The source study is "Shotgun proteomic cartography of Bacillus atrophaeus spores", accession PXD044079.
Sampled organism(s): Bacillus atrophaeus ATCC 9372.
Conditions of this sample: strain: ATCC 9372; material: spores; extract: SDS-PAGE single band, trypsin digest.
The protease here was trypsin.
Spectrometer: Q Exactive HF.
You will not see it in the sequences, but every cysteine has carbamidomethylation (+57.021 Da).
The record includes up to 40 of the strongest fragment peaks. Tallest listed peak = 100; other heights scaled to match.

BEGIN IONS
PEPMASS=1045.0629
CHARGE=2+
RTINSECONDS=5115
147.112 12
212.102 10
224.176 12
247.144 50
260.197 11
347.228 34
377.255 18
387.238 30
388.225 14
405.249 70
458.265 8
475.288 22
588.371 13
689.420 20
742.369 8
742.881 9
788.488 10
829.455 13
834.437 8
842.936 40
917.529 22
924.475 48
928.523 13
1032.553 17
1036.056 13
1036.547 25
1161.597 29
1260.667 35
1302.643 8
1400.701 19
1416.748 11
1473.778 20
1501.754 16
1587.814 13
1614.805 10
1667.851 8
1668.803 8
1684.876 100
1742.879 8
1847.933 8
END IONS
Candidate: KLYPNGGVVEDEVTLQSIK - very high
PTMs: none
Elemental formula: C93H153N23O31
Calculated mass: 2088.1103 Da
Explained intensity: 89%
Protein: DNA-directed RNA polymerase subunit beta (rpoB, A0ABM5M3Q1)
Protein positions: 330-348
Observed mass: 2088.111 Da
Order taken from the database: K1-L2, G7-V8
Peak identities: {"y1": 147.112, "y2": 260.197, "y3": 347.228, "y4": 475.288, "y5": 588.371, "y6": 689.420, "y7": 788.488, "y8": 917.529, "y9": 1032.553, "y10": 1161.597, "y11": 1260.667, "y13": 1416.748, "y14": 1473.778, "y15": 1587.814, "y16": 1684.876, "y16^2": 842.936, "y17": 1847.933, "y17^2": 924.475, "b3": 405.249, "b8": 829.455, "b9": 928.523, "b13": 1400.701, "b14": 1501.754, "b16": 1742.879, "y4-NH3": 458.265, "y16-NH3": 1667.851, "b2-H2O": 224.176, "b3-H2O": 387.238, "b3-NH3": 388.225, "b14-H2O^2": 742.369, "a3": 377.255, "prec-H2O^2": 1036.056, "prec-NH3^2": 1036.547, "internal-PN": 212.102}